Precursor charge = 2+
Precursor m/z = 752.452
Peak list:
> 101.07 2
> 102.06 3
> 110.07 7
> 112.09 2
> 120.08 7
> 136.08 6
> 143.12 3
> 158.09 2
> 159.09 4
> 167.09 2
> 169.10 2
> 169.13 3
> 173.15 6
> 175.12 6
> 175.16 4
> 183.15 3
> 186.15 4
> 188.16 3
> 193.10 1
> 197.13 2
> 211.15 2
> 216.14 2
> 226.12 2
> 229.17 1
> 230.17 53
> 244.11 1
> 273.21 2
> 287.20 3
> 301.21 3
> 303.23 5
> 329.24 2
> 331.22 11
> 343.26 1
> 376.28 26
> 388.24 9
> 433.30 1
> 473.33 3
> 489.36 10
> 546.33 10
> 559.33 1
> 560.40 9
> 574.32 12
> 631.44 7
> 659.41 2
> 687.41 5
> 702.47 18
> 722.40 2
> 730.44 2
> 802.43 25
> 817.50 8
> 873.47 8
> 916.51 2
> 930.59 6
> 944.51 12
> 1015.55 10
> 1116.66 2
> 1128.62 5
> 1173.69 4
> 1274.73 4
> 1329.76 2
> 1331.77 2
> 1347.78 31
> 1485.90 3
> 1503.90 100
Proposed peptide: [TMT6plex]-TGWLDAAALK[TMT6plex]
Confidence in the match: confident
Mods: a TMT 6/10/11-plex tag on the N-terminus and a TMT 6/10/11-plex tag on K10
Elemental formula: C64[13C]8H116N14[15N]2O18
Observed mass: 1502.889 Da
Order taken from the database: none
Peak annotations: 1503.90: precursor; 230.17: tag ion; 376.28: y(1); 802.43: b(5); 702.47: y(5); 574.32: b(3); 944.51: b(7); 331.22: b(1); 489.36: y(2); 546.33: a(3); 1015.55: b(8); 560.40: y(3); 388.24: b(2); 873.47: b(6); 817.50: y(6); 631.44: y(4); 930.59: y(7); 303.23: a(1); 687.41: b(4); 1128.62: b(9); 1173.69: y(9); 159.09: imm(W); 659.41: a(4); 916.51: a(7); 1116.66: y(8); 244.11: int. GW

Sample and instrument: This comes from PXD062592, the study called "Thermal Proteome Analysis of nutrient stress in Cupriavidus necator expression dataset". Sample source (organism): Cupriavidus necator H16. The study examines how Cupriavidus necator H16 responds to nitrogen limitation, which induces PHA bioplastic production. Cells were grown 48 h in minimal gluconate medium with full or limited ammonium. They were compared by expression proteomics and by TMT-labelled thermal proteome profiling of intact cells across a heat gradient. Sample conditions: strain: H16; material: cells. Protease for the digest: trypsin. Instrument of acquisition: Q Exactive. Processing: isotope clusters collapsed and converted to charge 1; other peaks left as measured.